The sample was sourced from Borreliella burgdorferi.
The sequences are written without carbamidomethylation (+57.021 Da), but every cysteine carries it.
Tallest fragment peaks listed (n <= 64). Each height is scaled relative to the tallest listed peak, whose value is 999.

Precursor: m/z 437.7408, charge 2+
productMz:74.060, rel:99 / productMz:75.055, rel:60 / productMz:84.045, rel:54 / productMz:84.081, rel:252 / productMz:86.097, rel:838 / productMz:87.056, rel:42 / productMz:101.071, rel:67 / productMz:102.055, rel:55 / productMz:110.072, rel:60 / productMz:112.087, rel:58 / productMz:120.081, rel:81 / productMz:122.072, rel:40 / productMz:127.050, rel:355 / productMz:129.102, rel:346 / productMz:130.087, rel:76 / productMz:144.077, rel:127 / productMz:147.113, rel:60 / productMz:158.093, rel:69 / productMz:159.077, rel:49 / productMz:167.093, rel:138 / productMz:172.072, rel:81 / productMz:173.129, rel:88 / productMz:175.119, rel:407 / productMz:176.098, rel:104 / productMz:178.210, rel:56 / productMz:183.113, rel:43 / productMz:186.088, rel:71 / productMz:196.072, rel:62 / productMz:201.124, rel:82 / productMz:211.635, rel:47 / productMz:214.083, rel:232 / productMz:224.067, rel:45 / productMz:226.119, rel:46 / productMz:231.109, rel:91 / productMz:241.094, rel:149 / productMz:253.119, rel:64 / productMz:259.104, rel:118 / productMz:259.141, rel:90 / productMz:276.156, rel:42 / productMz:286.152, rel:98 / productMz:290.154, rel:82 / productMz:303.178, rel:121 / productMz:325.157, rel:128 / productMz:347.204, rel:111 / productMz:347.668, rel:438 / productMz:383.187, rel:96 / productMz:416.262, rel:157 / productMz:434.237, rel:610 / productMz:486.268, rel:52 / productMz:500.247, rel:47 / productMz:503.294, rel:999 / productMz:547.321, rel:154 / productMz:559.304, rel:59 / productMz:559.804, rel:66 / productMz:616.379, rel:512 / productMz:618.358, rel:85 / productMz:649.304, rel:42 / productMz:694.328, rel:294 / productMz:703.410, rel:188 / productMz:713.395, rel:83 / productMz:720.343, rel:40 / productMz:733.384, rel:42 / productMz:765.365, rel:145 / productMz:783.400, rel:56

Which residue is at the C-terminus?
Arginine [R].

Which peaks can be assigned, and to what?
74.060 imm T, 84.045 a1, 86.097 imm L/I, 87.056 imm N, 102.055 imm E, 112.087 imm R-NH3, 120.081 imm F, 158.093 y1-NH3, 175.119 y1, 231.109 a2, 241.094 b2-H2O, 259.104 b2, 486.268 y4-NH3, 503.294 y4, 616.379 y5

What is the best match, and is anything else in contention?
  [Glu->pyro-Glu]-EFLTNLR	90%